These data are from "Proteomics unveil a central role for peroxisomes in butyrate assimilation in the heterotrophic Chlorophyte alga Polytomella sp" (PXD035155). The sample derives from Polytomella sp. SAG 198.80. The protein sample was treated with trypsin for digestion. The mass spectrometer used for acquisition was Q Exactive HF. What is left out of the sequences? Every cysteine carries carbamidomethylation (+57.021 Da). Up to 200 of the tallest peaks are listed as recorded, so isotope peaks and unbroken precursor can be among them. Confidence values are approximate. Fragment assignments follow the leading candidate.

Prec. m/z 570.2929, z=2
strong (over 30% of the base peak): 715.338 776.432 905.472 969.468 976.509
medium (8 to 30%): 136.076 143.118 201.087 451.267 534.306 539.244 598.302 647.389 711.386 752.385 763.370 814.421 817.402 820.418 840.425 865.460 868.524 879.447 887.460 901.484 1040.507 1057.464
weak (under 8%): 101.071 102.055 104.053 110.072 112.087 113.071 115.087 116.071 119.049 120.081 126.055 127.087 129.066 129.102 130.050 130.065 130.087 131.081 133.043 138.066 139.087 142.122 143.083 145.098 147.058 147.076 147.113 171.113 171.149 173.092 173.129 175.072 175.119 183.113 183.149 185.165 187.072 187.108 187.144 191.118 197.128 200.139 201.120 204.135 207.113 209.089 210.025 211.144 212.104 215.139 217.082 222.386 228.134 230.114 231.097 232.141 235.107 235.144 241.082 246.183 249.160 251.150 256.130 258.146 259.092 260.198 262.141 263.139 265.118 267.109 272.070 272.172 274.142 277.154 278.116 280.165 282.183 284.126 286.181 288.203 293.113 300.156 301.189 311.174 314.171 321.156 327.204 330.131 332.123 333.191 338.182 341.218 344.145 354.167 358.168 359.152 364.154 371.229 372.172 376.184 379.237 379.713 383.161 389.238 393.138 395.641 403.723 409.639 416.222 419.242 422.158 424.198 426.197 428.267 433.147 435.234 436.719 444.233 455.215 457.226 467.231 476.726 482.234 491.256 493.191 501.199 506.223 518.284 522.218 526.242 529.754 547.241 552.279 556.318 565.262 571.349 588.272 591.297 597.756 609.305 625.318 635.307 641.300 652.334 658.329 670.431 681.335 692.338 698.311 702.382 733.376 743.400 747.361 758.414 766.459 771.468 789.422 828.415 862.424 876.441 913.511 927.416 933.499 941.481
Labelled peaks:
immonium E	102.055
immonium M	104.053
immonium R-NH3	112.087
immonium Y	136.076
a2	143.118
b2	171.113
y1	175.119
b3	300.156
y2-NH3	321.156
y2	338.182
y3	451.267
y7-NH3++	476.726
y4-CH4SO	534.306
y4	598.302
b6-CH4SO	625.318
y5-CH4SO	647.389
y5	711.386
y6-CH4SO	776.432
y6	840.425
y7-CH4SO	905.472
y7	969.468
y8-CH4SO	976.509
y8	1040.507
Suggested sequence: VAEELM[Oxidation]LYR (99%)
PTMs: oxidation on M6
Formula: C50H82N12O16S
Precursor error: +1.8 ppm
Intensity explained: 45%
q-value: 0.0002
Neutral mass: 1138.571 Da
Order taken from the database: none